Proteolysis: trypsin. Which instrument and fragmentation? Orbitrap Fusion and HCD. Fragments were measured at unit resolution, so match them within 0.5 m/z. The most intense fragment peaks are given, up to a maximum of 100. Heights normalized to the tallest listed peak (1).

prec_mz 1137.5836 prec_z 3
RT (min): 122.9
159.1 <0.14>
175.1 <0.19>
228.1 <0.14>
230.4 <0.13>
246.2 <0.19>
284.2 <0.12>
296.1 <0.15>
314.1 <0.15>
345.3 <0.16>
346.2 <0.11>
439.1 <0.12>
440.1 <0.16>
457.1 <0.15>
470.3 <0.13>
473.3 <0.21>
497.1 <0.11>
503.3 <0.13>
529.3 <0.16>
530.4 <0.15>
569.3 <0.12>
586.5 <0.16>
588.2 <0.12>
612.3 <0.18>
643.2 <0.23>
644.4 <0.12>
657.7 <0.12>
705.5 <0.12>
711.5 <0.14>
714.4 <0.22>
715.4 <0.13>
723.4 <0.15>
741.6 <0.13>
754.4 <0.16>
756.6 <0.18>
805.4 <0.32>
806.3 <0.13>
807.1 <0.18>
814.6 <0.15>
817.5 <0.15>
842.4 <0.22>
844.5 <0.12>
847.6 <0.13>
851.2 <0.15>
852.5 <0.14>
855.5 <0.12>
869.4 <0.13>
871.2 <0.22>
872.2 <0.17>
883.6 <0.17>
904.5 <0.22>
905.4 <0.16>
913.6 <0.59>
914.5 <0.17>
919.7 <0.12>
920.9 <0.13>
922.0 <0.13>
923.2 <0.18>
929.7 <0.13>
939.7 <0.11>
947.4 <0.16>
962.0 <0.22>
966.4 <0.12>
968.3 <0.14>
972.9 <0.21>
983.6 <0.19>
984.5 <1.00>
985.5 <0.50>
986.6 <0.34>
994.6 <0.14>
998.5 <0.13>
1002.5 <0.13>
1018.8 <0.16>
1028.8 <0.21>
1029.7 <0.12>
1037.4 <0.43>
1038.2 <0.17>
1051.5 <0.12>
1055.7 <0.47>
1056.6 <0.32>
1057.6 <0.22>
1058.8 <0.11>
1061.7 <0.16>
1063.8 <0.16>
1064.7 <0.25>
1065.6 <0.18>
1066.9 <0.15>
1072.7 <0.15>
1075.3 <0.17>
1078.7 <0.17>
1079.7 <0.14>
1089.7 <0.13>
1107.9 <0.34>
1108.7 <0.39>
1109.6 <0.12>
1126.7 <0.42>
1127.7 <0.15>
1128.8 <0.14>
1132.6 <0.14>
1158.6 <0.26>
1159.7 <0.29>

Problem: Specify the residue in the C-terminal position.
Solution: Arginine, R.

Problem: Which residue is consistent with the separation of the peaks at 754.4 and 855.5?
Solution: The gap comes to 101.1. The residue that fits is threonine (T), residue mass 101.0.

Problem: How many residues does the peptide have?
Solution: The peptide has 32 residues.

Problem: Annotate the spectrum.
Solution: Imm-W (159.1) | y1 (175.1) | y2 (246.2) | y3 (345.3) | b4 (440.1) | y4 (473.3) | y5-NH3 (569.3) | y5 (586.5) | y6 (714.4) | y6 13C (715.4) | b6 (754.4) | y7 (842.4) | b7 (855.5) | y18^2 (883.6) | y8 (913.6) | y8 13C (914.5) | y9 (984.5) | y9 13C (985.5) | y21^2 (1037.4) | y10 (1055.7) | y10 13C (1056.6) | b20^2 (1107.9) | y11-H2O (1108.7) | y11-H2O 13C (1109.6) | y11 (1126.7) | y11 13C (1127.7)

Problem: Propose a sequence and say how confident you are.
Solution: (-17.03)-QKAEWQTEPQEPPIPESLAAAAAAAQQLQVAR
Probability correct: 0.99